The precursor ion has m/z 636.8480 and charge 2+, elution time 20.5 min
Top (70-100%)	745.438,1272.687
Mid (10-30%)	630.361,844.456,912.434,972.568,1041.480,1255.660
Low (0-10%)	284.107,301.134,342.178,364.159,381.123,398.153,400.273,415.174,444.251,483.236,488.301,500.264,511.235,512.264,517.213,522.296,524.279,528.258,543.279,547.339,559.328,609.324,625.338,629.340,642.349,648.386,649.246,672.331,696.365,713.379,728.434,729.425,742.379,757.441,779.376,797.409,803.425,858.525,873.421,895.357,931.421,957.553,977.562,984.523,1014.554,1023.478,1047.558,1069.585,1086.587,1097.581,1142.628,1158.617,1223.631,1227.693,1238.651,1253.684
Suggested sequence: WNNIPTFKPR
Chance of being right: 99%
Also possible: none in contention
Formula: C60H89N17O14 | Precursor error: +3.1 ppm | Intensity explained: 58% | Bond coverage: 6 of 9 | Neutral mass: 1271.681 Da
Peak labels: {"b2-NH3": 284.107, "b2": 301.134, "internal NNI": 342.178, "b3-NH3": 398.153, "y3": 400.273, "b3": 415.174, "a4": 500.264, "b4-NH3": 511.235, "b4": 528.258, "y4": 547.339, "y5": 648.386, "y6": 745.438, "y7": 858.525, "b7": 873.421, "y8": 972.568, "y9-NH3": 1069.585, "p": 1272.687}

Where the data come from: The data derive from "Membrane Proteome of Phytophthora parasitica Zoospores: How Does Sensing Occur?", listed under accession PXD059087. The sample was sourced from Phytophthora nicotianae. Conditions of this sample: material: zoospore flagella membrane fraction; time: zoospore stage; medium: V8 liquid medium, then 2% water agar for 7 days, zoospores released in water; extract: membrane-enriched (Mem-PER), SDS-PAGE gel band in-gel tryptic digest. Protease: trypsin. The mass spectrometer used for acquisition was timsTOF Pro.